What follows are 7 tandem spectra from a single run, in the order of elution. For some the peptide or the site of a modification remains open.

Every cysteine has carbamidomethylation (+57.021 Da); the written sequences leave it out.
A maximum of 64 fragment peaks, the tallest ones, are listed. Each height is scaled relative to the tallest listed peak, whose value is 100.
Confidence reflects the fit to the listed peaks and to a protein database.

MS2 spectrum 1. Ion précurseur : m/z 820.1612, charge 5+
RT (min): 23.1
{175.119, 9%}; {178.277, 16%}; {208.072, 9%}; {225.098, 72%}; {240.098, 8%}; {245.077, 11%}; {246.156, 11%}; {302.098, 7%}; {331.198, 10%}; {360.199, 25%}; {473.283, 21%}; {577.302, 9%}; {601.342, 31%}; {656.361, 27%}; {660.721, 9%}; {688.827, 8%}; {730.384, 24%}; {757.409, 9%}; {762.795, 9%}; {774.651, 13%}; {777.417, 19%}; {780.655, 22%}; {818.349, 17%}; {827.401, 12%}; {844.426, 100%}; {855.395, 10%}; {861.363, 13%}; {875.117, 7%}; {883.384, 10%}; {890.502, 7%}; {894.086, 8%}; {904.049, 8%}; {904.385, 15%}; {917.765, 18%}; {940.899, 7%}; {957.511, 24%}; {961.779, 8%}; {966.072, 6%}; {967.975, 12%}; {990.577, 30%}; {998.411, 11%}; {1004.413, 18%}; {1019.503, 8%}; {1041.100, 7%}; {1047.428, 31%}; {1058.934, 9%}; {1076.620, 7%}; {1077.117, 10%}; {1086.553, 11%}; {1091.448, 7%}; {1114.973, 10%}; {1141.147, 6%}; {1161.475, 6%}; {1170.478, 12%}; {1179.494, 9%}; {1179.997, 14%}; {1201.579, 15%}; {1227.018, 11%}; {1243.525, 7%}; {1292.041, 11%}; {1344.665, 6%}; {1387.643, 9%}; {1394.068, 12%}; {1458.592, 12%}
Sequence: SHPENDEDREGEELKN[Deamidated]N[Deamidated]GESAIEQGEDEINEQLNAR
Reliability: 95%
Fragment matches:
- y7, 844.426
- b2, 225.098
- b28 3+, 1047.428
- y5, 601.342
- y3, 360.199
- y8, 957.511
- y6, 730.384
- b21 3+, 780.655
- y4, 473.283
- b27 3+, 1004.413
- b22 3+, 818.349
- y10, 1201.579
- b24 3+ 13C, 904.385
- b23 3+, 861.363
- y7-NH3, 827.401
- b21 2+, 1170.478
- b22 2+, 1227.018
- int DE, 245.077
- y2, 246.156
- b17 2+, 998.411
- y9, 1086.553
- b15 2+, 883.384
- y1, 175.119
- b13 2+, 762.795
- y12, 1387.643
- b24 3+, 904.049
- int N[Deamidated]GE, 302.098
- b16 2+, 940.899
- b19 2+, 1091.448
- b26 3+, 966.072
- b21-H2O 2+, 1161.475

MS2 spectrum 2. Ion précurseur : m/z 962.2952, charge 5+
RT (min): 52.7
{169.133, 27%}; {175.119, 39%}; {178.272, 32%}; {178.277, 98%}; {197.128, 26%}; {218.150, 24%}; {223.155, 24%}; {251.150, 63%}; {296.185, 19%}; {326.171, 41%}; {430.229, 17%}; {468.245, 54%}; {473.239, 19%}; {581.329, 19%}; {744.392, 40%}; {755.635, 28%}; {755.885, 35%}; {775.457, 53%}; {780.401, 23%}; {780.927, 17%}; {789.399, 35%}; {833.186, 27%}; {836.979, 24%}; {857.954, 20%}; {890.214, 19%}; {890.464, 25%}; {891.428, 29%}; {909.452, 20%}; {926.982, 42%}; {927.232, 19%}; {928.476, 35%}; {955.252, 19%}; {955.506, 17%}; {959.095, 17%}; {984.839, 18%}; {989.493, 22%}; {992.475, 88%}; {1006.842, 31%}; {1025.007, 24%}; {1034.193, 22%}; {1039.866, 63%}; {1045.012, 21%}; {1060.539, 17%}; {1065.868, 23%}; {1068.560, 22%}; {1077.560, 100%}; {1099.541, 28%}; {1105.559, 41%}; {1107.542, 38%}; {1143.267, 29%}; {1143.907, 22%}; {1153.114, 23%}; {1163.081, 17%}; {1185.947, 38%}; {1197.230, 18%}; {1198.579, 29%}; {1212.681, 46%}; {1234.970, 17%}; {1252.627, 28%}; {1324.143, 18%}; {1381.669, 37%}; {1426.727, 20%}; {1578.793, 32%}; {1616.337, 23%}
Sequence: NDRELAK[Acetyl]HLTNLYLEDKPEHISQDDVLPVEFLTM[Oxidation]YISYAK isolated at M+1
Reliability: 80%
Fragment matches:
- y8, 992.475
- y4, 468.245
- b15 2+, 926.982
- y9, 1105.559
- int PVE, 326.171
- y6, 744.392
- y11, 1381.669
- y13 2+, 789.399
- y8-CH4SO, 928.476
- y7, 891.428
- y10, 1252.627
- y2, 218.150
- y13-H2O 2+, 780.401
- y5, 581.329
- int PVEF, 473.239

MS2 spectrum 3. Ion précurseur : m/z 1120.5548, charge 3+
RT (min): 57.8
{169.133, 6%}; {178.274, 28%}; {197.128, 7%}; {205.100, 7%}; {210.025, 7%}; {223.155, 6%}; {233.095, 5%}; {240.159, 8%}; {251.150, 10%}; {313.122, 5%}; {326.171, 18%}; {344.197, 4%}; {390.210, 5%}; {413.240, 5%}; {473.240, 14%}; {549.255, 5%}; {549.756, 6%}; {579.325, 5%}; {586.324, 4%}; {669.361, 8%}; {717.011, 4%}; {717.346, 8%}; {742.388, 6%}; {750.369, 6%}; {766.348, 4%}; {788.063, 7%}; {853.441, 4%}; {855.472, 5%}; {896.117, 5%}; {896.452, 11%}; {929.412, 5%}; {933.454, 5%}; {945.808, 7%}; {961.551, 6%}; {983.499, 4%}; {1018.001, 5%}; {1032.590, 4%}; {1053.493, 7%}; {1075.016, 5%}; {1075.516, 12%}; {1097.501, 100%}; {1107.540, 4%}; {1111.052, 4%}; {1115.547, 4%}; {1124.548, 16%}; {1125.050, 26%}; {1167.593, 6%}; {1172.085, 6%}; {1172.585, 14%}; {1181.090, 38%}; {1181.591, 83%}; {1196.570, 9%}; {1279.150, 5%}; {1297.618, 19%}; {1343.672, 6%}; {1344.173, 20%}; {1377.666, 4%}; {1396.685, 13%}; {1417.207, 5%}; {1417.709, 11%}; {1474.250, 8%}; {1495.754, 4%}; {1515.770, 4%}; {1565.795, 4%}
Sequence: HLTNLYLEDKPEHISQDDVLPVEFLTMY
Reliability: 90%
Fragment matches:
- b20 2+ 13C, 1181.591
- b20 2+, 1181.090
- b19 2+ 13C, 1125.050
- b23 2+ 13C, 1344.173
- int PVE, 326.171
- b19 2+, 1124.548
- int PVEF, 473.240
- b20-NH3 2+, 1172.585
- b18 2+ 13C, 1075.516
- b24 2+ 13C, 1417.709
- b2, 251.150
- b23 2+, 1343.672
- a2, 223.155
- b6, 742.388
- b20-H2O 2+, 1172.085
- y2, 313.122
- b22 2+, 1279.150
- b7, 855.472
- b5, 579.325
- b18 2+, 1075.016
- b24 2+, 1417.207
- b19-H2O 2+, 1115.547
- b26-NH3 2+, 1515.770
- int PVEFL, 586.324

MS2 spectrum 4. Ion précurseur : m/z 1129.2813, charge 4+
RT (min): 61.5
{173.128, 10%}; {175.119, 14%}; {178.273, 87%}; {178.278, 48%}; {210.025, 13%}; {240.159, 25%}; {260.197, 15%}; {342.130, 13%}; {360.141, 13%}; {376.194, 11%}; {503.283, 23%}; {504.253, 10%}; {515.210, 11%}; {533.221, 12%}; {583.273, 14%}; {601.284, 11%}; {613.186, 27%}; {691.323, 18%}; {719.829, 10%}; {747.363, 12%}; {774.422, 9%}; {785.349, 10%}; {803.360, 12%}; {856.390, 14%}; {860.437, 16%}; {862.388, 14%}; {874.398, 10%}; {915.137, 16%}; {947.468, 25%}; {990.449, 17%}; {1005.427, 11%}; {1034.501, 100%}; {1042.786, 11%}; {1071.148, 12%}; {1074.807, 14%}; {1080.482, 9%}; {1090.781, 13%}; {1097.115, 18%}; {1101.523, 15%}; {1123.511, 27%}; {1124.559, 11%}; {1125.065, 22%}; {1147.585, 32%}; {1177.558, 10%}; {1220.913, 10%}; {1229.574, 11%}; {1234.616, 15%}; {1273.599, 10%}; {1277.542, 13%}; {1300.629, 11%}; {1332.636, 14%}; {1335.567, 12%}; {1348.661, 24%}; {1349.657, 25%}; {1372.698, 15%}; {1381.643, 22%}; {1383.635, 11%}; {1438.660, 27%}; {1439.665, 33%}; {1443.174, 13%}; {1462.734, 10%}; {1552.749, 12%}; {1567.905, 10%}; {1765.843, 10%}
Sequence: ETELQMAANLQAN[Deamidated]NVYQDNERDQEVFLNSLSSDEINELK isolated at M+1
Reliability: 65%
Runners-up: ETELQMAANLQANNVYQDNERDQEVFLN[Deamidated]SLSSDEINELK isolated at M+1 (10%)
Fragment matches for the first candidate:
- y9, 1034.501
- y10, 1147.585
- y8, 947.468
- y12 13C, 1349.657
- y12, 1348.661
- y4, 503.283
- y7, 860.437
- y11, 1234.616
- y2, 260.197
- b10, 1101.523
- b8-H2O, 856.390
- b5-H2O, 583.273
- y24 2+, 1443.174
- b3-H2O, 342.130
- b3, 360.141
- b7, 803.360
- b12, 1300.629
- b11, 1229.574
- b5, 601.284
- b7-H2O, 785.349
- b8, 874.398

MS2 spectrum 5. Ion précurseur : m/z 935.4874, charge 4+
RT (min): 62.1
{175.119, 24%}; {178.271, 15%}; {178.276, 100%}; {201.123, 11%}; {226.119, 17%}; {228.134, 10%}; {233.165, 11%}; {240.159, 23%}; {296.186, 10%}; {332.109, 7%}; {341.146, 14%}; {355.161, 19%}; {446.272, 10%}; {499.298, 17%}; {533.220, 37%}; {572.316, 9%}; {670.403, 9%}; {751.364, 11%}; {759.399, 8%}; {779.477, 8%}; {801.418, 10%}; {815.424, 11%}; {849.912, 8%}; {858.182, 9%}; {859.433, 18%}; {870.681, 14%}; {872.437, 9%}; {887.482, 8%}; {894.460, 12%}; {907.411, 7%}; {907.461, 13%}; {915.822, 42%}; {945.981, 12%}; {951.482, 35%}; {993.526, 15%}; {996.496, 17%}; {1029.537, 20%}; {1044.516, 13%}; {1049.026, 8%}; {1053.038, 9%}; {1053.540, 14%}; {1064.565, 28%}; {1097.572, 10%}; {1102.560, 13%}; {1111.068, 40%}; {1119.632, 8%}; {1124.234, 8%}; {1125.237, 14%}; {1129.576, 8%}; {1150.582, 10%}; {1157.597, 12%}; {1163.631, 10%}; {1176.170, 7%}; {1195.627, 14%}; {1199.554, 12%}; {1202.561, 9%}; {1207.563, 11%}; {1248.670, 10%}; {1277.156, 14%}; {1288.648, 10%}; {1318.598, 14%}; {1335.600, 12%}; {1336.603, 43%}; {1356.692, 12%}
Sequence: NLLAYKQTEDLYHQLLNYPQEVISIM[Oxidation]DQTIK isolated at M+1
Reliability: 90%
Fragment matches:
- b18 2+, 1111.068
- y8, 951.482
- y9, 1064.565
- b17 2+, 1029.537
- int PQE, 355.161
- b14 2+, 859.433
- b18-NH3 2+, 1102.560
- b15-NH3 2+, 907.461
- y16-NH3 2+, 945.981
- y6, 751.364
- y10, 1163.631
- b2, 228.134
- b19-H2O 2+, 1150.582
- y8-CH4SO, 887.482
- y13 2+, 759.399

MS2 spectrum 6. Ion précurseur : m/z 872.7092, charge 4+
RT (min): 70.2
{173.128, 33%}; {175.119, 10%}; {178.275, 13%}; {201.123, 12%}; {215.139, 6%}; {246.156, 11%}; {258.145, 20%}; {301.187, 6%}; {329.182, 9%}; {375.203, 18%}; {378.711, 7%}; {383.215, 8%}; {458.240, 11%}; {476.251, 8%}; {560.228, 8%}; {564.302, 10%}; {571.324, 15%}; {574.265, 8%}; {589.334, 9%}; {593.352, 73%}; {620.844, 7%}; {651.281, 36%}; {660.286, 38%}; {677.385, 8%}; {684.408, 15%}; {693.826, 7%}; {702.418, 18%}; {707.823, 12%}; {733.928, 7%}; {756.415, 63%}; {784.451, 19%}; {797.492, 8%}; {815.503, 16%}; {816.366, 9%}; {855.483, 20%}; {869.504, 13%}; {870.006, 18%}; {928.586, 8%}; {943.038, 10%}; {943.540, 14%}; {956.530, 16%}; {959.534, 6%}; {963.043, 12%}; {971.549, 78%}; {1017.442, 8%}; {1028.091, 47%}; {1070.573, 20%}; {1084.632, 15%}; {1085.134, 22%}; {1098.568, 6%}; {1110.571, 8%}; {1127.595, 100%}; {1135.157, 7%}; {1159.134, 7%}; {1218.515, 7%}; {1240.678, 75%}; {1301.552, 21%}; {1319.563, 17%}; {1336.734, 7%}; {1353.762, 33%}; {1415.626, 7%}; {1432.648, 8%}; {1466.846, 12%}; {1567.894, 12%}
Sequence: SLGAGGMNQSNSNTLIGFK[Acetyl]TLILGNTVYPLHAR isolated at M+1
Reliability: 99%
Fragment matches:
- y10, 1127.595
- y17 2+, 971.549
- y11, 1240.678
- y5, 593.352
- y6, 756.415
- y18 2+, 1028.091
- y12, 1353.762
- a2, 173.128
- y19 2+ 13C, 1085.134
- b14-H2O, 1301.552
- y9, 1070.573
- b3, 258.145
- y7, 855.483
- y14 2+, 784.451
- int GFK[Acetyl], 375.203
- y15 2+ 13C, 870.006
- b14, 1319.563
- y8, 956.530
- y19 2+, 1084.632
- y16 2+ 13C, 943.540
- y15 2+, 869.504
- y13, 1466.846
- y14, 1567.894
- b2, 201.123
- y17-NH3 2+, 963.043
- y2, 246.156
- y10 2+, 564.302
- y1, 175.119
- y16 2+, 943.038
- b9, 816.366
- b4, 329.182
- b15, 1432.648
- y3, 383.215
- int GFK[Acetyl]T, 476.251
- b7, 574.265
- b11, 1017.442
- y10-NH3, 1110.571
- y12 2+, 677.385
- y20 2+, 1135.157
- y11 2+, 620.844
- y6 2+, 378.711
- b15-NH3, 1415.626
- b13, 1218.515
- y13 2+, 733.928
- y12-NH3, 1336.734
- int TL, 215.139
- a4, 301.187

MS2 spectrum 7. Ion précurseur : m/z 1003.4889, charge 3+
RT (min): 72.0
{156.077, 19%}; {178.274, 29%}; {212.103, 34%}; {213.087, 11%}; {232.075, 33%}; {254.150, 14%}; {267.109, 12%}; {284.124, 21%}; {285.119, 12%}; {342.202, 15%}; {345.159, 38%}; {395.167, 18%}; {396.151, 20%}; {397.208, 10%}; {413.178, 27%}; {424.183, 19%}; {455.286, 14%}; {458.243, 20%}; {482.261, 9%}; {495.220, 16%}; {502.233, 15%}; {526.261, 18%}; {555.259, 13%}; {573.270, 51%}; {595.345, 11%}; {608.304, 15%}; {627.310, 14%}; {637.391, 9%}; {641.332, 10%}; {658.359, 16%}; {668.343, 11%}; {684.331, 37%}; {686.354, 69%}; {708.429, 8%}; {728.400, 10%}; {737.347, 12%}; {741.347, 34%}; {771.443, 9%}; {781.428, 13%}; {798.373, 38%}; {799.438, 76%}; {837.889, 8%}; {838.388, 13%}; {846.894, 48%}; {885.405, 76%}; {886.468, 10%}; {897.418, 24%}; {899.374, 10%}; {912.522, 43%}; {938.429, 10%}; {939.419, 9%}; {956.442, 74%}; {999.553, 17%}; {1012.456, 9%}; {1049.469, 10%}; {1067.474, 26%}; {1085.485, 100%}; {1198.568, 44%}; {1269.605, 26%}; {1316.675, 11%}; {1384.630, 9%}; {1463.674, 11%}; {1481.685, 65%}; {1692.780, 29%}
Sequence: ACILDILLSSETPNPDAIEASNGTIQEH
Reliability: 99%
Fragment matches:
- y10, 1085.485
- y8, 885.405
- b7, 799.438
- y9, 956.442
- b6, 686.354
- y14, 1481.685
- b5, 573.270
- y16 2+, 846.894
- y11, 1198.568
- b8, 912.522
- b3, 345.159
- y7, 798.373
- y6, 684.331
- int PN, 212.103
- y14 2+, 741.347
- b2, 232.075
- y16, 1692.780
- y3, 413.178
- y12, 1269.605
- y10-H2O, 1067.474
- y17 2+, 897.418
- int PDA, 284.124
- b4, 458.243
- y3-NH3, 396.151
- y1, 156.077
- int PNPD, 424.183
- y3-H2O, 395.167
- y4, 526.261
- b9, 999.553
- a6, 658.359
- int PNPDA, 495.220
- int CILD, 502.233
- int ILD, 342.202
- int PNPDAI, 608.304
- int ILDI, 455.286
- y5, 627.310
- y16-NH3 2+, 838.388
- b7-H2O, 781.428
- b5-H2O, 555.259
- y2, 285.119
- y2-H2O, 267.109
- b12, 1316.675
- b6-H2O, 668.343
- y14-H2O, 1463.674
- int PD, 213.087
- int PDAI, 397.208
- y9-H2O, 938.429
- a7, 771.443
- y13, 1384.630
- y9-NH3, 939.419
- y16-H2O 2+, 837.889

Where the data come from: The sample originates from Saccharomyces cerevisiae. Crosslinking mass spectrometry was used to check the 3D organisation of the phosphorylated MCM2-7 double hexamer bound to Sld3-Sld7, especially the flexible Sld3/7 regions, in support of cryo-EM models. A single BS3-crosslinked preparation was digested and fractionated by size exclusion chromatography, and each fraction was analysed by LC-MS/MS, with some fractions injected twice. Experimental condition: run type: fraction series; material: purified MCM2-7 double hexamer-Sld3/Sld7 protein complex; treatment: BS3 crosslinking; dose: 5 mM BS3; extract: tryptic peptides, size exclusion enriched crosslinked peptides; fraction: SEC fraction 6. Digestion was done with trypsin. Mass spectrometer used: Orbitrap Fusion Lumos.